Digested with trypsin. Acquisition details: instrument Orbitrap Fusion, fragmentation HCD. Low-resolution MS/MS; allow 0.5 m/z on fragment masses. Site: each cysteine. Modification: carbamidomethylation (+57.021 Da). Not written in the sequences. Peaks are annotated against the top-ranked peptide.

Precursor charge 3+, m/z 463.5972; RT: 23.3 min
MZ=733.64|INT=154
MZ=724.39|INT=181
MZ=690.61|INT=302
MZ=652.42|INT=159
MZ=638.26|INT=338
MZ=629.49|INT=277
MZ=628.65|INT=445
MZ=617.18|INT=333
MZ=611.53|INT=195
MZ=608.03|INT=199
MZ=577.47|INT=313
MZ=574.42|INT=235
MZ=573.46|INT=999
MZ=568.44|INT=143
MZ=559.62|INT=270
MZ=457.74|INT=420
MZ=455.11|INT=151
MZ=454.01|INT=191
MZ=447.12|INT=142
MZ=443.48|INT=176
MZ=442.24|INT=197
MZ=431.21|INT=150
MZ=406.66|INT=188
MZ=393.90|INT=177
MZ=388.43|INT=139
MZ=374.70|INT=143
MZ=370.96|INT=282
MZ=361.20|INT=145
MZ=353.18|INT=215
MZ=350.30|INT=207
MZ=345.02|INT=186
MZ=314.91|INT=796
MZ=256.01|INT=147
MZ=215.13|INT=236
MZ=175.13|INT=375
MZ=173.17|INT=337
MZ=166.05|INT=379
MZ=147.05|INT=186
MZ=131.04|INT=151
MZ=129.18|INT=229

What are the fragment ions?
129.18: a1
175.13: y1
314.91: y5++
350.30: y6++
388.43: b3-NH3
577.47: b5
608.03: b11++ or y11-H2O++
611.53: y5-NH3
617.18: y11++
628.65: y5
690.61: b6

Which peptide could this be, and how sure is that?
{"RTFATLAPAERR": 0.99}

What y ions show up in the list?
y1, y5, y6 and y11.